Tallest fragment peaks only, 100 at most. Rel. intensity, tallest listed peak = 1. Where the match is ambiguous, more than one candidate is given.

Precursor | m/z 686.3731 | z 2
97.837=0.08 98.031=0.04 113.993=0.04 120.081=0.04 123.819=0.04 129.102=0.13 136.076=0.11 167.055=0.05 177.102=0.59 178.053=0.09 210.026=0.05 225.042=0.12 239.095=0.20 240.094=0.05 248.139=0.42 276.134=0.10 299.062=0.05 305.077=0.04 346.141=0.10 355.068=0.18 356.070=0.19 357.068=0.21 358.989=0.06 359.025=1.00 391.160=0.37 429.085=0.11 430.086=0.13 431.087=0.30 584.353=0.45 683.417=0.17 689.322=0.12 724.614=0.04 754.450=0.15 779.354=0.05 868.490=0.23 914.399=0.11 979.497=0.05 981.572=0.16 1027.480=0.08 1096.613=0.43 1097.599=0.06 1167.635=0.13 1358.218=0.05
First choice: [Carbamidomethyl]-FADLNAVPRPSK
Confidence in the match: medium
Labelled peaks: {"120.081": "F immonium", "129.102": "y1-H2O", "177.102": "a1", "248.139": "a2", "276.134": "b2", "391.160": "b3", "584.353": "y5", "683.417": "y6", "689.322": "b6", "754.450": "y7", "868.490": "y8", "981.572": "y9", "1096.613": "y10", "1167.635": "y11"}

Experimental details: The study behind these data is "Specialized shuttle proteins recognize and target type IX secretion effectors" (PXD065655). Organism(s): Flavobacterium johnsoniae. Experimental condition: strain: CJ1827 (streptomycin-resistant derivative of ATCC 17061); material: cell lysate; medium: Casitone Yeast Extract (CYE); extract: anti-GFP co-immunoprecipitation after DSSO cross-linking. Digestion enzyme: trypsin. Note that the instrument was Q Exactive Plus. Processing: isotope clusters collapsed and converted to charge 1; other peaks left as measured.